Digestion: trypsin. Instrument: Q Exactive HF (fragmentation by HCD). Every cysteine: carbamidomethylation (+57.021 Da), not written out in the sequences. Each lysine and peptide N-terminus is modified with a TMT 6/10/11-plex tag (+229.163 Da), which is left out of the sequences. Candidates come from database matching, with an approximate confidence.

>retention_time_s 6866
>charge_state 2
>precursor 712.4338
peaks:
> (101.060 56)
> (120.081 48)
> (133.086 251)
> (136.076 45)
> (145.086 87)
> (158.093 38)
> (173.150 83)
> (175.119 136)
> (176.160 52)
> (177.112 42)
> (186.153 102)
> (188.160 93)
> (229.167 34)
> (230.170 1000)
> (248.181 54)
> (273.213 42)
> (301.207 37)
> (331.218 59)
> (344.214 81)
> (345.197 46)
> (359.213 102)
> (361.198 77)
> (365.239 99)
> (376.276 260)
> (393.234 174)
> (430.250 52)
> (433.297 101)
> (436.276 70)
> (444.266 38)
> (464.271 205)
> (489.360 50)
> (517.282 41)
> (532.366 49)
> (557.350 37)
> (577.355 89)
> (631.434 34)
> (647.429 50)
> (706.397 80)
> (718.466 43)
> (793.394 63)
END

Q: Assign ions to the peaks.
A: 136.076 (imm. Y) | 230.170 (whole tag) | 365.239 (a1+) | 376.276 (y1+) | 393.234 (b1+) | 436.276 (a2+) | 464.271 (b2+) | 489.360 (y2+) | 577.355 (b3+) | 647.429 (y4+) | 706.397 (b4+) | 718.466 (y5+)

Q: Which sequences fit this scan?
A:
  YAIEAGTIK (prob. 0.99)

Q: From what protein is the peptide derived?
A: fructose-bisphosphate aldolase (EMIHUDRAFT_436550, R1E5X1), residues 305 to 313; number of other genes with the same peptide: 1.

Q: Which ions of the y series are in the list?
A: y1, y2, y4 and y5.

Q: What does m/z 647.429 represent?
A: At m/z 647.429 the ion is y4+, which denotes the last 4 residues (GTIK), charge 1+.

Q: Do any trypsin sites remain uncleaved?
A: No, none.